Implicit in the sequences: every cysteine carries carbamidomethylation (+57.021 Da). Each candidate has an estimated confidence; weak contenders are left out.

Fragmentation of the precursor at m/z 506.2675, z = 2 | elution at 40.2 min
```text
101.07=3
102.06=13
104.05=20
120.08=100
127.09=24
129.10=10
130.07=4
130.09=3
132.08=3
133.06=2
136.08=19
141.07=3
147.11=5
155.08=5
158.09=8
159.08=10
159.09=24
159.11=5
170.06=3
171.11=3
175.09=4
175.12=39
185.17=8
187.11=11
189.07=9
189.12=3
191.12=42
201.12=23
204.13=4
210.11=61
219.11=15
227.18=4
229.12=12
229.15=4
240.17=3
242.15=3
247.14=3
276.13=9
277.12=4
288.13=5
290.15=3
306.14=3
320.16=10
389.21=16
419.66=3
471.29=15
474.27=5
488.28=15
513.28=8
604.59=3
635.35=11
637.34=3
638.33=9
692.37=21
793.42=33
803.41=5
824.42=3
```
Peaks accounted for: [(120.08, "imm(F)"), (141.07, "internal-TG-H2O"), (158.09, "y1-NH3"), (159.08, "internal-TG"), (175.12, "y1"), (191.12, "a2"), (219.11, "b2"), (247.14, "internal-FV"), (288.13, "internal-FTG-H2O"), (290.15, "y2"), (306.14, "internal-FTG"), (320.16, "b3"), (389.21, "y3"), (488.28, "y4"), (635.35, "y5"), (692.37, "y6"), (793.42, "y7")]
Suggested sequence: AFTGFVVDR
Confidence: confident, 99%
Precursor error: +1.9 ppm | Intensity explained: 48% | Bond coverage: 7 of 8 | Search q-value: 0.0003 | Neutral mass: 1010.520 Da | Residues the ladder does not order: A1-F2

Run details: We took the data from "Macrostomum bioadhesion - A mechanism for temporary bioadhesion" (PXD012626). The specimen is from Macrostomum lignano. Sample conditions: strain: DV1; material: tail tissue; extract: deglycosylated. Protease used: trypsin. These are HCD spectra acquired on Q Exactive.